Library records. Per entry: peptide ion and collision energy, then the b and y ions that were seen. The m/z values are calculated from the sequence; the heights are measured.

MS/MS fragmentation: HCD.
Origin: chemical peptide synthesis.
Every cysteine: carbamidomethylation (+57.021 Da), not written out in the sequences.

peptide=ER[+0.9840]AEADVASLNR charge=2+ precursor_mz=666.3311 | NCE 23
175.119 7 y1
287.135 31 b2
289.162 23 y2
358.172 20 b3
402.246 18 y3
487.215 9 b4
487.749 3 y9++
489.278 65 y4
523.267 4 y10++
558.252 4 b5
560.315 100 y5
601.810 5 y11++
659.383 42 y6
673.279 3 b6
772.347 4 b7
774.410 72 y7
843.384 3 b8
845.448 78 y8
974.490 51 y9
1045.527 92 y10

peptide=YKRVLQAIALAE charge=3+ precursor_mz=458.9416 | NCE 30
148.060 100 y1
219.098 34 y2
394.742 2 b6++
403.219 2 y4
430.261 28 b7++
448.267 3 b3
486.803 38 b8++
522.322 66 b9++
542.330 3 y10++
547.335 2 b4
578.864 11 b10++
614.382 2 b11++
660.419 2 b5
788.478 6 b6
859.515 15 b7
972.599 7 b8
1043.636 23 b9

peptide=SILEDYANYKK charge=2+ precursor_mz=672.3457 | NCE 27
147.113 12 y1
201.123 68 b2
275.208 5 y2
314.207 17 b3
438.271 7 y3
443.250 5 b4
515.746 5 y8++
552.314 10 y4
558.277 5 b5
572.288 90 y9++
623.351 15 y5
628.830 7 y10++
786.414 29 y6
901.441 56 y7
1030.484 73 y8
1143.568 100 y9

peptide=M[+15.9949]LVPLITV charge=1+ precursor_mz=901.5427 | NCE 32
219.134 6 y2
261.127 44 b2
332.218 10 y3
360.195 100 b3
457.248 3 b4
542.355 70 y5
570.332 8 b5
641.423 3 y6
683.416 10 b6
784.464 1 b7

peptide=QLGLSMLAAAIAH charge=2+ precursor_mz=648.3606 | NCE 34
156.077 100 y1
227.114 65 y2
242.150 28 b2
299.171 23 b3
340.198 21 y3
411.235 21 y4
482.272 40 y5
553.309 26 y6
666.393 24 y7
797.434 19 y8
884.466 34 y9
885.486 13 b9
997.550 4 y10
1054.571 25 y11
1140.645 4 b12